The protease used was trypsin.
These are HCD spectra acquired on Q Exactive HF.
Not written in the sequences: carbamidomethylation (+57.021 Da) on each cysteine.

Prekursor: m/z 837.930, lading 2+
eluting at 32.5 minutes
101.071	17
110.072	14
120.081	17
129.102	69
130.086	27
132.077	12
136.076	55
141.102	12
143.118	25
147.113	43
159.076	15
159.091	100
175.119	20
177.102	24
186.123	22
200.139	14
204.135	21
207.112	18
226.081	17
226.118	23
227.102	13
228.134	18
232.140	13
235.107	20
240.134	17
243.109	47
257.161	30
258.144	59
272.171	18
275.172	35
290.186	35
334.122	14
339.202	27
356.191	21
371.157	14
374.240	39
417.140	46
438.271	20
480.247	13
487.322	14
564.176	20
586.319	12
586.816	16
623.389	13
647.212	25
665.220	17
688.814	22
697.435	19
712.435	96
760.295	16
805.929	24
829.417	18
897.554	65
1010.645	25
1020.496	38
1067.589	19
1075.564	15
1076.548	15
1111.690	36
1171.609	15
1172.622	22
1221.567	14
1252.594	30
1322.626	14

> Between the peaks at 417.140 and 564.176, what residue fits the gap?
A residue mass of 147.035, that of methionine (M) with oxidation, matches the observed gap of 147.036.

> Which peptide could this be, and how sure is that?
DDWM[Oxidation]TLGKPQIVQK
Reliability: firm

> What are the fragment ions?
W immonium (159.091) | y6 (712.435) | y1-H2O (129.102) | y8 (897.554) | y2-NH3 (258.144) | b3 (417.140) | y1 (147.113) | y3 (374.240) | y10 (1111.690) | y2 (275.172) | y2-H2O (257.161) | y1-NH3 (130.086) | PQI internal (339.202) | y9 (1010.645) | b5-H2O (647.212) | prec-CH4SO(2+) (805.929) | PQ internal (226.118) | GK internal (186.123) | b4 (564.176) | PQIV internal (438.271) | prec-NH3(2+) (829.417) | VQ internal (228.134) | b5 (665.220) | Q immonium (101.071) | b6-H2O (760.295) | VQ-CO internal (200.139) | WM[Oxidation] internal (334.122) | y4 (487.322)

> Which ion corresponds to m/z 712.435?
The ion observed at m/z 712.435 is y6. It represents the last 6 residues (PQIVQK), charge 1+.

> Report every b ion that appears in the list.
b3, b4 and b5.

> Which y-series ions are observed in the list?
y1, y2, y3, y4, y6, y8, y9 and y10.